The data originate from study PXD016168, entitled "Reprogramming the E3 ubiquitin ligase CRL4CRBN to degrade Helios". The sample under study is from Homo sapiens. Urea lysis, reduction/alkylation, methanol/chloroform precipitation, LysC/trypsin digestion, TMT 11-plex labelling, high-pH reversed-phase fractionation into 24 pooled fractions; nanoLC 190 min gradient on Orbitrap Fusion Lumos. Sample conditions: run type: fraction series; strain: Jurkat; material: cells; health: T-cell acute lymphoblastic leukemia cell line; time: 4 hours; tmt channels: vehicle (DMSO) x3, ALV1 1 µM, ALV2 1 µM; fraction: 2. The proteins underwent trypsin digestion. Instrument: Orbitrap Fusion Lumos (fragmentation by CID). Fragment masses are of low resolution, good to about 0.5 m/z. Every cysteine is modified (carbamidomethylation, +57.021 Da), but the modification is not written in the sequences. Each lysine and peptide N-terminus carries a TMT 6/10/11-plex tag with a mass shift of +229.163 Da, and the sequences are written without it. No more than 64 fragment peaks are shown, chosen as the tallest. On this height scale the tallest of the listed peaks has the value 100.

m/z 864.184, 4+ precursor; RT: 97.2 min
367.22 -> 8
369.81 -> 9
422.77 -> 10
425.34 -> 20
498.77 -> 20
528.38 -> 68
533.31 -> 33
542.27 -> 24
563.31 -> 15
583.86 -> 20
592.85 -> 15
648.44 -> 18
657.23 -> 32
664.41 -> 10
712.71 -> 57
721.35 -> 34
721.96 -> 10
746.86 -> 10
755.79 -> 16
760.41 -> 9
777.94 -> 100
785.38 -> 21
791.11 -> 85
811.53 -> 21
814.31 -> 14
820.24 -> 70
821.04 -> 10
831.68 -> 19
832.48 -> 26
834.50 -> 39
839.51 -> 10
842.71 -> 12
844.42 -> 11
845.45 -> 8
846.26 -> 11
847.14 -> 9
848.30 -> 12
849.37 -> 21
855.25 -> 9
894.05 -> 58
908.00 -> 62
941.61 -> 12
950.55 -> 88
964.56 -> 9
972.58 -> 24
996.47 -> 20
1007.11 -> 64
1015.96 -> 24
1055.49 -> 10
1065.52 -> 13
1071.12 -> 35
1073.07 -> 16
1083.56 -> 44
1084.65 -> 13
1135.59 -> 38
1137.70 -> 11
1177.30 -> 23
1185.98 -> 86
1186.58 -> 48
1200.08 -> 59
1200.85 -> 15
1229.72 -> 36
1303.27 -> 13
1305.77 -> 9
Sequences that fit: {"HPVTGQFSPENSEFILQEEPNPHM(ox)SK": "near certain, 99%"}
Modifications: oxidation on M24; Theoretical neutral mass: 3452.7077 Da; Cleavages seen: 19 of 25; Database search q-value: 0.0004; Taxon: Homo sapiens; Order taken from the database: P2-V3, P20-N21, P22-K26
Identified fragments: 367.22 is b_1, 422.77 is y_5++, 425.34 is b_6++, 498.77 is b_7++, 528.38 is y_7++, 542.27 is b_8++, 563.31 is b_3, 592.85 is y_8++, 664.41 is b_4, 712.71 is b_11++, 721.35 is b_5, 755.79 is b_12++, 777.94 is y_11++, 791.11 is y_18+++, 811.53 is b_13-H2O++, 820.24 is y_19+++ or b_13++, 832.48 is b_6-NH3, 834.50 is y_12++, 844.42 is y_5, 845.45 is y_5 isotope, 849.37 is b_6, 894.05 is b_14++, 908.00 is y_13++, 941.61 is b_15-H2O++ or y_6-NH3, 950.55 is b_15++, 972.58 is y_14++, 996.47 is b_7, 1007.11 is b_16++, 1015.96 is y_15++, 1055.49 is y_7, 1065.52 is b_8-H2O, 1071.12 is b_17++, 1073.07 is y_16++, 1083.56 is b_8, 1084.65 is b_8 isotope, 1135.59 is b_18++, 1137.70 is y_17++, 1185.98 is y_18++, 1200.08 is b_19++, 1229.72 is y_19++, 1303.27 is y_20++, 1305.77 is b_21++